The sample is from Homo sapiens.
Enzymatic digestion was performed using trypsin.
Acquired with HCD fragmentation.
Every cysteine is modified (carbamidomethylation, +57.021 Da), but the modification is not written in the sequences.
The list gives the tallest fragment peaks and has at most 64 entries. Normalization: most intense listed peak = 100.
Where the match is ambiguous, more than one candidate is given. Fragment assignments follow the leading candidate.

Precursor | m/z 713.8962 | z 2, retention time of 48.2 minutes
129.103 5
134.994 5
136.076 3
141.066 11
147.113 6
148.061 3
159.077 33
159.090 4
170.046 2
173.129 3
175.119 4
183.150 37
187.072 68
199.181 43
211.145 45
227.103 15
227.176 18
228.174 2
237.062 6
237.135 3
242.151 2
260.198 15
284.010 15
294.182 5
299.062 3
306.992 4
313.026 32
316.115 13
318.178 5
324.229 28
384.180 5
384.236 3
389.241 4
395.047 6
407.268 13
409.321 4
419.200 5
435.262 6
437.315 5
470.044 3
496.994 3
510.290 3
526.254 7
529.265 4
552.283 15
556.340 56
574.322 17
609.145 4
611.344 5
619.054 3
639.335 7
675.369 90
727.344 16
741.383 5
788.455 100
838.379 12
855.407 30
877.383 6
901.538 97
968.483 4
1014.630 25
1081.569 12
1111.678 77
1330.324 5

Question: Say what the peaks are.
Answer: y1+ +K (147.113), y2+ +L (260.198), y3+ +E (389.241), y5+ +NA (574.322), y6+ +T (675.369), y7+ +L (788.455), y8+ +L (901.538), y9+ +L (1014.630), y10+ +P (1111.678), y10++ (556.340), b2+ +GE (187.072), b3+ +Q(+0.98) (316.115), b5+ +PL (526.254), b6+ +L (639.335), y1-H2O+ (129.103), a2+ (159.077), a6+ (611.344), int. PL-CO (183.150), int. LL-CO (199.181), int. PL (211.145), int. Q(+0.98)P (227.103), int. LL (227.176), int. PLL (324.229), int. PLLL (437.315)

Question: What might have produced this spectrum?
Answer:
1. GEQ(+0.98)PLLLTNAELK (confidence 0.99)

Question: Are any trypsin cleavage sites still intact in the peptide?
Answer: Missed sites: 0.

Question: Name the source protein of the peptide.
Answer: Solute carrier family 22 member 23 (SLC22A23, A1A5C7), residues 647 to 659.

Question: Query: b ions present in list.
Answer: b2, b3, b5 and b6.